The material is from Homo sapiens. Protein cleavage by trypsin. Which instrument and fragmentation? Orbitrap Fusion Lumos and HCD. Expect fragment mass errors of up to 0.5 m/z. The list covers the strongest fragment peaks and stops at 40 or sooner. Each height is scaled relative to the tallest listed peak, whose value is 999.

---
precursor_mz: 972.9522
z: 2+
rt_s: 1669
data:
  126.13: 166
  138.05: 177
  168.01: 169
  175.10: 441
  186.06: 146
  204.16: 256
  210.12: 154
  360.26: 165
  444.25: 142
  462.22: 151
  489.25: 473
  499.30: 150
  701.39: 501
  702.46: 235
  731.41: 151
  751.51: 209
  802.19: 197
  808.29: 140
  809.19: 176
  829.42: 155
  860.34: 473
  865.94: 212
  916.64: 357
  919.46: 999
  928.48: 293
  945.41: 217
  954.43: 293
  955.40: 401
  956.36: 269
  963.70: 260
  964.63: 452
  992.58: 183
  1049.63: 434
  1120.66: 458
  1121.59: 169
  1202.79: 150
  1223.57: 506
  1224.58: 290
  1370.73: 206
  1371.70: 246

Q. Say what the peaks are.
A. 175.10 y1 +R; 360.26 y3 +GK; 489.25 y4 +E; 701.39 y6 +PD; 829.42 y7 +K; 992.58 y8 +Y; 1049.63 y9 +G; 1120.66 y10 +A; 1223.57 y11 +C; 1370.73 y12 +F; 751.51 y13^2+ +M; 865.94 y15^2+ +DN; 916.64 y16^2+ +T; 444.25 b4; 808.29 b7-17; 702.46 y6 13C; 1121.59 y10 13C; 1224.58 y11 13C

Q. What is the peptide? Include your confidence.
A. {"ITDNMFCAGYKPDEGKR": 0.99}

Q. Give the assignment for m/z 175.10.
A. Assignment for m/z 175.10: y1, i.e. the last residue (R), charge 1+.

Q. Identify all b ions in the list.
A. b4.